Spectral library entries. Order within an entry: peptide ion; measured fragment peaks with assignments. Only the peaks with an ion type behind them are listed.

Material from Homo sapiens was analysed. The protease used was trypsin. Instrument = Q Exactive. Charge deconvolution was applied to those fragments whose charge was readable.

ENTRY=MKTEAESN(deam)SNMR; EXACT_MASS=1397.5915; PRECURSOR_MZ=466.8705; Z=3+
Product m/z,Abund,Annotation
102.055,894,immonium E
104.053,572,immonium M
112.087,153,immonium R-NH3
158.093,198,y1-NH3
175.119,890,y1
260.142,181,b2
306.160,668,y2
403.175,141,y3-NH3
420.206,287,y3
430.233,102,int(KTEA)
507.233,999,y4
622.260,652,y5
691.287,100,y6-H2O
709.294,634,y6
P(correct): 98%

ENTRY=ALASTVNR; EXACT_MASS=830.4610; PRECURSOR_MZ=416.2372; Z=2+
Product m/z,Abund,Annotation
112.087,80,immonium R-NH3
141.066,63,int(AS-H2O)
157.134,999,a2
158.093,91,y1-NH3
159.077,77,int(AS)
173.129,162,int(TV-CO)
175.120,554,y1
183.113,315,int(TV-H2O)
185.129,485,b2
201.124,81,int(TV)
256.165,60,b3
289.162,43,y2
388.230,57,y3
489.279,75,y4
576.310,378,y5
647.347,797,y6
P(correct): 99%